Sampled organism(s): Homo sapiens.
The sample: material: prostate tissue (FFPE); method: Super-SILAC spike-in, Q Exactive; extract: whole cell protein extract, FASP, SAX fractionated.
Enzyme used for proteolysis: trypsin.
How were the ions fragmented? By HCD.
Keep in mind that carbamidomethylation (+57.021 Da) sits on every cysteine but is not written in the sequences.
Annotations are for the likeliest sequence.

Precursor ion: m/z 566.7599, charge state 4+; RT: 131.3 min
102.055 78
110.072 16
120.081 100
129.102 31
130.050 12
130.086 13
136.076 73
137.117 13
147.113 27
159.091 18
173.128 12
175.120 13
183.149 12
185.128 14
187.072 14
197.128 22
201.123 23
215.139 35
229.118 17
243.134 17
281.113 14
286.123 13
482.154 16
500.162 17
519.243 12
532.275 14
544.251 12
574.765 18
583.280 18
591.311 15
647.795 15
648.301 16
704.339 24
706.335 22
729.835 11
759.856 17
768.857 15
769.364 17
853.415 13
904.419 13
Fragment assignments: 147.113: y1 | 544.251: y4 | 519.243: y8(2+) | 583.280: y9(2+) | 647.795: y10(2+) | 704.339: y11(2+) | 768.857: y12(2+) | 129.102: y1-18 | 130.086: y1-17 | 574.765: y9-17(2+) | 759.856: y12-18(2+) | 500.162: b5-18 | 102.055: a1 | 110.072: imm. H | 648.301: y10(2+)+i | 769.364: y12(2+)+i
Hits:
1. EN[Deamidated]GESPLELEQLDQHHEMK - 0.90
Monoisotopic mass: 2263.0063 Da | Error: +1.9 ppm | Share of listed intensity explained: 40% | Species: Homo sapiens | Residues whose order the peaks leave open: E1-L7, L12-H15, H16-M18